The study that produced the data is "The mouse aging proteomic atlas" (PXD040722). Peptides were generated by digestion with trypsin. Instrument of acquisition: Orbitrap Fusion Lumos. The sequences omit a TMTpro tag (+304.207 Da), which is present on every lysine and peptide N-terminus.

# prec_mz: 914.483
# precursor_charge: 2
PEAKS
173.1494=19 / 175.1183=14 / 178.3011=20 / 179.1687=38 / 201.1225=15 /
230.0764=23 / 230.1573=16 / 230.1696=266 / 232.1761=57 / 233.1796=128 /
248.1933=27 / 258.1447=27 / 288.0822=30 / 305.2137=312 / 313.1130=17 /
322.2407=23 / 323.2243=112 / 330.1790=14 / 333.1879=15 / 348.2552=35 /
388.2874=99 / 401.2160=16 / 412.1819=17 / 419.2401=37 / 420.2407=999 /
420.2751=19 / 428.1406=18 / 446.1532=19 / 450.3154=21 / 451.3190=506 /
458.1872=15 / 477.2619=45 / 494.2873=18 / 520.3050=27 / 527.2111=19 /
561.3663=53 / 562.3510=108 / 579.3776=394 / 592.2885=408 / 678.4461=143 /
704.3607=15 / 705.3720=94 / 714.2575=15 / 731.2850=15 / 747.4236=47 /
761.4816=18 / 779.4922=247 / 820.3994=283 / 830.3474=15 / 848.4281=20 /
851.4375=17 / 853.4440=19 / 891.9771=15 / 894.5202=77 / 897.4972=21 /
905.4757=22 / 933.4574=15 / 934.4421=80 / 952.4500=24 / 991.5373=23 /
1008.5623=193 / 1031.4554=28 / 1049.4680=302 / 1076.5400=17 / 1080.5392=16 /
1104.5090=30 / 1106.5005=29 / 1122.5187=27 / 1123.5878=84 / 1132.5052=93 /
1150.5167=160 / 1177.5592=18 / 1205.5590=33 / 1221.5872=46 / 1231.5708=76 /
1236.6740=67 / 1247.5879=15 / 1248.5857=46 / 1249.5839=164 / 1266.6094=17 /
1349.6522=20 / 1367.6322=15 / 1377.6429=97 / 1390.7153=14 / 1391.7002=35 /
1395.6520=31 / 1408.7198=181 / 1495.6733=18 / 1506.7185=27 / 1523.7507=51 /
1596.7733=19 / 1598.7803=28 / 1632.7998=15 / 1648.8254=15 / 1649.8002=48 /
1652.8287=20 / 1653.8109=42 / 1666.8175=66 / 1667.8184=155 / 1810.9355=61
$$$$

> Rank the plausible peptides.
{"N[+0.9840]GDIDNDTVQK": 0.99}

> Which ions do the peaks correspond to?
420.2407 b1 | 451.3190 y1 | 592.2885 b3 | 579.3776 y2 | 305.2137 tag ion | 1049.4680 b7 | 820.3994 b5 | 779.4922 y4 | 1008.5623 y6 | 1408.7198 y10 | 1249.5839 b9 | 1150.5167 b8 | 678.4461 y3 | 562.3510 y2-NH3 | 1377.6429 b10 | 705.3720 b4 | 1132.5052 b8-H2O | 1123.5878 y7 | 934.4421 b6 | 894.5202 y5 | 1231.5708 b9-H2O | 1236.6740 y8 | 561.3663 y2-H2O | 1221.5872 a9 | 477.2619 b2 | 1391.7002 y10-NH3 | 1031.4554 b7-H2O | 1122.5187 a8 | 230.0764 int DN | 991.5373 y6-NH3 | 905.4757 precursor-H2O^2 | 1349.6522 a10 | 446.1532 int DNDT | 761.4816 y4-H2O | 201.1225 int TV | 458.1872 int DIDN | 1390.7153 y10-H2O

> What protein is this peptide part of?
ATP-dependent 6-phosphofructokinase, platelet type (Pfkp, Q9WUA3), residues 150 to 160.